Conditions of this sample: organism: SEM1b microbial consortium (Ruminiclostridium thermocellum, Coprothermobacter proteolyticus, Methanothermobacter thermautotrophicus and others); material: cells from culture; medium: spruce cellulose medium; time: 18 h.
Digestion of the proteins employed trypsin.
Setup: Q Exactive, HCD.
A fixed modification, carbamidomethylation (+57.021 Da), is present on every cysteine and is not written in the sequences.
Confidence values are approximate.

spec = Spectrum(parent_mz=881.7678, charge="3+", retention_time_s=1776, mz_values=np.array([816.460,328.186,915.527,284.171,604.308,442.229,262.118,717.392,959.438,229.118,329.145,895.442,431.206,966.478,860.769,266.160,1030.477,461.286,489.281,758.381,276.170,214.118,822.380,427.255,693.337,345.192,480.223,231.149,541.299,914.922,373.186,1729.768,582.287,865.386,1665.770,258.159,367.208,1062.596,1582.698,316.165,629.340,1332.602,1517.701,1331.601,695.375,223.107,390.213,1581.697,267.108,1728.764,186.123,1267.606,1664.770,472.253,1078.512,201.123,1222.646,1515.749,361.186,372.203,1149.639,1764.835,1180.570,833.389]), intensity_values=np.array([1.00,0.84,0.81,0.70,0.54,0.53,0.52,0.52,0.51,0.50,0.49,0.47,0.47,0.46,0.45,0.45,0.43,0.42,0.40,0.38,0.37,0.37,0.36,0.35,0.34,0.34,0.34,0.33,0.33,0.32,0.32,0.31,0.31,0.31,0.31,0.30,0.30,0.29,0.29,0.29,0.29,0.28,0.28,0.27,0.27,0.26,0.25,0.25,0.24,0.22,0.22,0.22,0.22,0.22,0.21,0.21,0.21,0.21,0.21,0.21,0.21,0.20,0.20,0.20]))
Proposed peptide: KFNVDLVVFSYSDVAHEYVM[Oxidation]HK (confidence 0.99)
Chemical formula: C122H179N29O35S
Monoisotopic mass: 2642.2839 Da
Precursor mass error: -0.9 ppm
Intensity explained: 82%
Cleavages seen: 16 of 21
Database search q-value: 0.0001
Protein's organism: Coprothermobacter proteolyticus
Observed mass: 2642.282 Da
Identified fragments:
ion	m/z
b7	816.46
internal VDL	328.19
b8	915.53
y2	284.17
b5	604.31
internal NVDL	442.23
internal FN	262.12
b6	717.39
y7	959.44
internal DL	229.12
internal NVD	329.15
y7-CH4SO	895.44
y3	431.21
y8-CH4SO	966.48
y2-H2O	266.16
y8	1030.48
a4	461.29
b4	489.28
y6-CH4SO	758.38
b2	276.17
internal NV	214.12
y6	822.38
internal VDLV	427.26
y5	693.34
y7++	480.22
b3-NH3	373.19
y14 isotope	1729.77
y14-CH4SO isotope	1665.77
b2-H2O	258.16
y3-CH4SO	367.21
b9	1062.60
y13 isotope	1582.70
y5-CH4SO	629.34
y11 isotope	1332.60
y13-CH4SO	1517.70
y11	1331.60
b3	390.21
y13	1581.70
internal HE	267.11
y14	1728.76
internal NV-CO	186.12
y11-CH4SO	1267.61
y14-CH4SO	1664.77
b4-NH3	472.25
internal DL-CO	201.12
internal FNV	361.19
b3-H2O	372.20
b10	1149.64
b20++	1180.57